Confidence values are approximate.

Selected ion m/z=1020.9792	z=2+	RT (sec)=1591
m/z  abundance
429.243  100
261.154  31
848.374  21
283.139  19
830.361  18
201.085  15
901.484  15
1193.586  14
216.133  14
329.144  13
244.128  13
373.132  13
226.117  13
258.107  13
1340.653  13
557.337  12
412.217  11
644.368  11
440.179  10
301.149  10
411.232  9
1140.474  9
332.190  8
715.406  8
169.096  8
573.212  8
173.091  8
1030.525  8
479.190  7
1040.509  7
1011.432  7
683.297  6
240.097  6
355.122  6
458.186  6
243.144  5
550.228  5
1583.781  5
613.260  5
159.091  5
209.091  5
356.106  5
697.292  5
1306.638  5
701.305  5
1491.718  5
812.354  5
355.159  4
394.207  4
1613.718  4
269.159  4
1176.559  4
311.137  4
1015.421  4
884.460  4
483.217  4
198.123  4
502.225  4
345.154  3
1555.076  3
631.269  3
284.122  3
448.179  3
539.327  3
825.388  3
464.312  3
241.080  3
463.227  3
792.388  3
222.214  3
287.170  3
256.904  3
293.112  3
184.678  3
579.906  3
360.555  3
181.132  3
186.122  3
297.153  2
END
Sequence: AEQEDKFYEWASKPANK, probability 99%
Mods: none | Formula: C92H133N23O30 | Precursor mass error: -7.4 ppm | Matched intensity: 80% | Backbone bonds with an ion: 14 of 16 | Protein match: Dipeptidyl-peptidase (Fjoh_0416, A5FMW8)
Fragment ions: 159.091 = immonium W, 169.096 = internal PA, 173.091 = a2, 198.123 = internal SK-H2O, 201.085 = b2, 216.133 = internal SK, 240.097 = internal EQ-H2O, 243.144 = y2-H2O, 244.128 = y2-NH3, 258.107 = internal EQ, 261.154 = y2, 269.159 = internal ASK-H2O, 283.139 = internal PAN, 287.170 = internal ASK, 293.112 = internal YE, 301.149 = a3, 311.137 = internal FY, 329.144 = b3, 332.190 = y3, 345.154 = internal WAS, 355.122 = internal QED-H2O, 373.132 = internal QED, 411.232 = y4-H2O, 412.217 = y4-NH3, 429.243 = y4, 440.179 = b4-H2O, 458.186 = b4, 479.190 = internal YEW, 550.228 = internal YEWA, 557.337 = y5, 573.212 = b5, 644.368 = y6, 683.297 = b6-H2O, 701.305 = b6, 715.406 = y7, 792.388 = y13++, 830.361 = b7-H2O, 848.374 = b7, 884.460 = y8-NH3, 901.484 = y8, 1011.432 = b8, 1030.525 = y9, 1140.474 = b9, 1176.559 = y10-NH3, 1193.586 = y10, 1340.653 = y11, 1583.781 = y13

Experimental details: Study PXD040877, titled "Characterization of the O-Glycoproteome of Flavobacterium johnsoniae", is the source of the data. Sample species: Flavobacterium johnsoniae UW101. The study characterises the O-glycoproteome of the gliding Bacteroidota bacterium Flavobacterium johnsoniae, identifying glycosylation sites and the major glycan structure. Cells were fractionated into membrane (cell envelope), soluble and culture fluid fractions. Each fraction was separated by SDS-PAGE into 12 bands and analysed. Conditions of this sample: strain: UW101; material: soluble fraction; extract: SDS-PAGE gel bands, trypsin digest. Enzymatic digestion was performed using trypsin. These spectra were measured on Orbitrap Fusion Lumos.